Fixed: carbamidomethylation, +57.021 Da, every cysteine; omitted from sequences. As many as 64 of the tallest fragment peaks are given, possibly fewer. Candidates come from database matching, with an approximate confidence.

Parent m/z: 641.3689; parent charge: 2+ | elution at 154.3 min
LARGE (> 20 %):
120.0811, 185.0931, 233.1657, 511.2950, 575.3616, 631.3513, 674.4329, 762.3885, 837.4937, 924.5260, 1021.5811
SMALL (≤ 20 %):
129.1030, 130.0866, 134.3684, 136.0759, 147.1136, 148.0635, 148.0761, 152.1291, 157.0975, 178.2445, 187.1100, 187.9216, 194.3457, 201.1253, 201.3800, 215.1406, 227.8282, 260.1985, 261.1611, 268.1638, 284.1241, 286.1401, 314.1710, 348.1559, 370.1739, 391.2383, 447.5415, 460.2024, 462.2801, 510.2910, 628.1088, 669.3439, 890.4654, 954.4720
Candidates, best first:
  LFPSYVLAMLK: 99%
Chemical formula: C63H100N12O14S
Calculated monoisotopic mass: 1280.7203 Da
Precursor error: +2.3 ppm
Backbone bonds with an ion: 9 of 10
From protein: Yeast SEC homolog (sec-24.2, Q23368)
Organism: Caenorhabditis elegans
Neutral mass: 1280.723 Da
Order not shown by the fragments: L1-F2
Peaks accounted for: {"y9": 1021.5811, "y9²⁺": 511.2950, "y8": 924.5260, "a2": 233.1657, "y7": 837.4937, "immonium F": 120.0811, "internal-PS": 185.0931, "internal-PSYVLA": 631.3513, "y6": 674.4329, "y5": 575.3616, "b2": 261.1611, "y4": 462.2801, "y1": 147.1136, "internal-PS-CO": 157.0975, "internal-PSY": 348.1559, "y1-H2O": 129.1030, "y3": 391.2383, "y2": 260.1985, "y1-NH3": 130.0866, "immonium Y": 136.0759}

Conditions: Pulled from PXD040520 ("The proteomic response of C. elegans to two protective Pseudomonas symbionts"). The sample was prepared from Caenorhabditis elegans. Recorded for this sample: material: whole body; genotype: wild type; treatment: Pseudomonas lurida MYb11; time: 12 h post L4 (young adult); medium: peptone-free medium plates. The protein sample was treated with trypsin for digestion. MS instrument: Orbitrap Fusion Lumos | fragmentation: HCD.